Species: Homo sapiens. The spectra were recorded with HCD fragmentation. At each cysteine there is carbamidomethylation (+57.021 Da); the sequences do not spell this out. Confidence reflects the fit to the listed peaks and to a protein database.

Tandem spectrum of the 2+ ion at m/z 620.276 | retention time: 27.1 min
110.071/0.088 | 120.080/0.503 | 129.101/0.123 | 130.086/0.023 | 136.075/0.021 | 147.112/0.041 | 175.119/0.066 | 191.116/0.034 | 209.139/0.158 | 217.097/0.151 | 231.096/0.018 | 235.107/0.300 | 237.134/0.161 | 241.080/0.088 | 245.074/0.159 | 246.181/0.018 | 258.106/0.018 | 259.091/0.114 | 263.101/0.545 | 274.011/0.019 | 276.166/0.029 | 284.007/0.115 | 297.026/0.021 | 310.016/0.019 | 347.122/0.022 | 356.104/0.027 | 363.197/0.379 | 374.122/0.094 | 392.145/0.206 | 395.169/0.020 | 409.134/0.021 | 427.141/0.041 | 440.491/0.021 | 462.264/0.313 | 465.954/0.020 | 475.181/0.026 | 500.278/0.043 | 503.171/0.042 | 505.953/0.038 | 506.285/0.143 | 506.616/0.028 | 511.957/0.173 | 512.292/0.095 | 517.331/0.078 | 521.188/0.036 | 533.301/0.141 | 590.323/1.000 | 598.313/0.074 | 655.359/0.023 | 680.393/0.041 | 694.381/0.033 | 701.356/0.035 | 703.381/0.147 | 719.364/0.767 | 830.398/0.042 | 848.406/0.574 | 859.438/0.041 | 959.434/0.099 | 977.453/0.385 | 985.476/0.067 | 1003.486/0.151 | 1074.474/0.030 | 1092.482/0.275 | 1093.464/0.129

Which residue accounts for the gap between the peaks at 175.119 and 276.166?
The match is threonine (T): gap 101.047, residue mass 101.048.

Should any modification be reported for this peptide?
Nope.

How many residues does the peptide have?
The peptide has 11 residues.

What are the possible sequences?
FDEEEGAVSTR, probability 0.99

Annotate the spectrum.
120.08 (F immonium); 175.12 (y(1)); 231.10 (int. EE-CO); 235.11 (a(2)); 241.08 (int. EE-H2O); 245.07 (int. DE); 258.11 (int. EGA); 259.09 (int. EE); 263.10 (b(2)); 276.17 (y(2)); 363.20 (y(3)); 392.15 (b(3)); 462.26 (y(4)); 503.17 (b(4)-H2O); 521.19 (b(4)); 533.30 (y(5)); 590.32 (y(6)); 701.36 (y(7)-H2O); 719.36 (y(7)); 830.40 (y(8)-H2O); 848.41 (y(8)); 959.43 (y(9)-H2O); 977.45 (y(9)); 1074.47 (y(10)-H2O); 1092.48 (y(10))

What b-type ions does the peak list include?
b2, b3 and b4.

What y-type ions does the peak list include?
y1, y2, y3, y4, y5, y6, y7, y8, y9 and y10.